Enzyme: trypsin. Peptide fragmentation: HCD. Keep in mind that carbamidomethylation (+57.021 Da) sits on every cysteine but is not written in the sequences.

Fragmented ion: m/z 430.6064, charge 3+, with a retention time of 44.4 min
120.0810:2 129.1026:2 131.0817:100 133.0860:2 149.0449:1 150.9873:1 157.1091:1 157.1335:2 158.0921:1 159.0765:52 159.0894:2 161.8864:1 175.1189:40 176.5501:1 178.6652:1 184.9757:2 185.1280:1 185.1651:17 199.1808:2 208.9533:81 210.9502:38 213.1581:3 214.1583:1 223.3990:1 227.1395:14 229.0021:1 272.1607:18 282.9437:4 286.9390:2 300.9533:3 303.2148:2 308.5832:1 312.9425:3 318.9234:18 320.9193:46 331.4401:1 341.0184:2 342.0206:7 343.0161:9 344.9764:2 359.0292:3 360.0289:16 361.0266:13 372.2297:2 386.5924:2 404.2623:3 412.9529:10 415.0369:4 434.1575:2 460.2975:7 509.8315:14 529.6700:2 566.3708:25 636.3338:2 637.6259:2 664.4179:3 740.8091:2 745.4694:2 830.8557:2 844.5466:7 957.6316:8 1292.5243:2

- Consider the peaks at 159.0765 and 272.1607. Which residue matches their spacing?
  Between the peaks lies a gap of 113.0842, matching leucine or isoleucine (L/I), for which the residue mass is 113.0841.

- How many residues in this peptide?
  Length: 11 residues.

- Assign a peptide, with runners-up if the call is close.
  SALVVRFLTKR, probability 0.99

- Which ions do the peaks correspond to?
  {"y1": 175.1189, "y2": 303.2148, "y3": 404.2623, "y5": 664.4179, "y7^2": 460.2975, "y8^2": 509.8315, "y9^2": 566.3708, "b2": 159.0765, "b3": 272.1607, "y1-H2O": 157.1091, "y1-NH3": 158.0921, "a2": 131.0817, "int AL-CO": 157.1335, "int AL": 185.1280, "int LV-CO": 185.1651, "int LV": 213.1581, "imm F": 120.0810}

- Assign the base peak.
  Ion: a2. m/z: 131.0817. Corresponds to the first 2 residues (SA), charge 1+, minus CO.

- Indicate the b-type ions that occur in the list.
  b2 and b3.

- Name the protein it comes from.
  Ras-related and estrogen-regulated growth inhibitor (RERG, Q96A58), residues 20 to 30.